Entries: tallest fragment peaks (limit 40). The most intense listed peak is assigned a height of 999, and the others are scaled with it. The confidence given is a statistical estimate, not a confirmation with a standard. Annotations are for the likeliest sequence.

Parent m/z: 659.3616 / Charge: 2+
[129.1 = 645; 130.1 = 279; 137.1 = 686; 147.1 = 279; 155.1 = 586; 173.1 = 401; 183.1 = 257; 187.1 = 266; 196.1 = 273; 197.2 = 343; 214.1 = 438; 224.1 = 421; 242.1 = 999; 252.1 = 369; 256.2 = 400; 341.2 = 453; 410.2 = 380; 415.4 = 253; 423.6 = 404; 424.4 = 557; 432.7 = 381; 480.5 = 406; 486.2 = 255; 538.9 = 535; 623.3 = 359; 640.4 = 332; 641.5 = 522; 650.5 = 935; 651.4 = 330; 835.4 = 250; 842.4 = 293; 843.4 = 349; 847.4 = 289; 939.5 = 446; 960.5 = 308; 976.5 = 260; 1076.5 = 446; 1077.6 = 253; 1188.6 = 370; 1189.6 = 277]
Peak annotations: y1 +K(+8.01) (155.1) | y3 +VS (341.2) | y8 (939.5) | y9 +H (1076.5) | b5 (640.4) | b7²⁺ +SH (432.7) | y1-H2O (137.1) | b2-H2O (224.1) | b5-NH3 (623.3) | b7-NH3 (847.4) | b8-NH3 (960.5) | a2 (214.1) | y2 or b2 (242.1) | y9²⁺ or b9²⁺ (538.9) | precursor-H2O²⁺ (650.5) | y9 iso1 (1077.6)
Possible peptides: {"QIHNFSHLVSK(+8.01)": "confident, 99%"}
PTMs: a heavy SILAC label on K11
Molecular formula: C53[13C]6H92N16[15N]2O16
Monoisotopic mass: 1316.7081 Da
Error: +0.4 ppm
Protein match: Large subunit GTPase 1 homolog (LSG1, Q9H089)
Protein's organism: Homo sapiens
Measured neutral mass: 1316.709 Da
Order not fixed by the main ion series: Q1-I2, N4-F5, S6-H7, V9-S10

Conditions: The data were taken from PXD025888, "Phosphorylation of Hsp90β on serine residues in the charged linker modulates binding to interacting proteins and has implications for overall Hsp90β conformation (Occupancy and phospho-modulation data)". Material from Homo sapiens was analysed. Measurements were performed with Orbitrap Fusion as the instrument. Fragment m/z values are accurate only to about 0.5.